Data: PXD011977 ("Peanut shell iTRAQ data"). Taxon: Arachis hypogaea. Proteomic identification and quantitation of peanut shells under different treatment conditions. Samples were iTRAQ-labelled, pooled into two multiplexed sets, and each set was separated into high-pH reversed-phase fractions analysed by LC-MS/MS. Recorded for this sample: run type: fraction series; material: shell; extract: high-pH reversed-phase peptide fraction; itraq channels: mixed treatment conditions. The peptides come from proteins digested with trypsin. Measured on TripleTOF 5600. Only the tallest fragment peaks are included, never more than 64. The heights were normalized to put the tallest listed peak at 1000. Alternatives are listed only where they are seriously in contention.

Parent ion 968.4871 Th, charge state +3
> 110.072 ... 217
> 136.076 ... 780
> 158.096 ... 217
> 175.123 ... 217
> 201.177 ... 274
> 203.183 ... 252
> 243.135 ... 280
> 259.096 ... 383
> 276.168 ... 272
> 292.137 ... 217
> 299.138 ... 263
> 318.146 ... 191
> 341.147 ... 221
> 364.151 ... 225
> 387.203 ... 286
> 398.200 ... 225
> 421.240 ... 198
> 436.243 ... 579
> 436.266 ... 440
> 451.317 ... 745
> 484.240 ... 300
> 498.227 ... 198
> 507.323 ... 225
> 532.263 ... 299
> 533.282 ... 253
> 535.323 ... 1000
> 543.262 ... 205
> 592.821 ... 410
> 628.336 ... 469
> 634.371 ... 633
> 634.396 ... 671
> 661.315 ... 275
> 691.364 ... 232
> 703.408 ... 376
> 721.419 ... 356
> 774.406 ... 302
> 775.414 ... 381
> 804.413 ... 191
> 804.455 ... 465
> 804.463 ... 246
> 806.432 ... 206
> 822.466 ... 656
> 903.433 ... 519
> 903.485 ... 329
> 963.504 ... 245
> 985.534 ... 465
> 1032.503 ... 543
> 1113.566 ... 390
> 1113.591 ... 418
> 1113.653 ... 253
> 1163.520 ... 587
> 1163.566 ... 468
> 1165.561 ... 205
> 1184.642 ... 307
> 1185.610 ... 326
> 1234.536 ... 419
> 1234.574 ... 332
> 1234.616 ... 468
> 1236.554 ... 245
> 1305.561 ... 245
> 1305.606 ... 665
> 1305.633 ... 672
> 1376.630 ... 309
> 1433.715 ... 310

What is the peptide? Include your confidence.
[iTRAQ8plex]-MVVSTYQAASGAGAAAMEELEQQTR (0.99)

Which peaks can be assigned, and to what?
y2 (276.168), y5 (661.315), y6 (774.406), y8 (1032.503), y9 (1163.520), y10 (1234.574), y11 (1305.606), y12 (1376.630), b2 (535.323), b3 (634.396), b4 (721.419), b5 (822.466), b6 (985.534), b7 (1113.591), b8 (1184.642), y3-NH3 (387.203), b4-H2O (703.408), b5-H2O (804.463), a2 (507.323), imm Y (136.076)

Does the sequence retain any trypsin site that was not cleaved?
No missed cleavages.

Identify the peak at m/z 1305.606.
The peak at m/z 1305.606 comes from y11, that is, the last 11 residues (AAMEELEQQTR), charge 1+.

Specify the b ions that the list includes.
b2, b3, b4, b5, b6, b7 and b8.

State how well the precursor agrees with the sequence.
The mass error is +9.9 ppm, as the calculated m/z is 968.4775.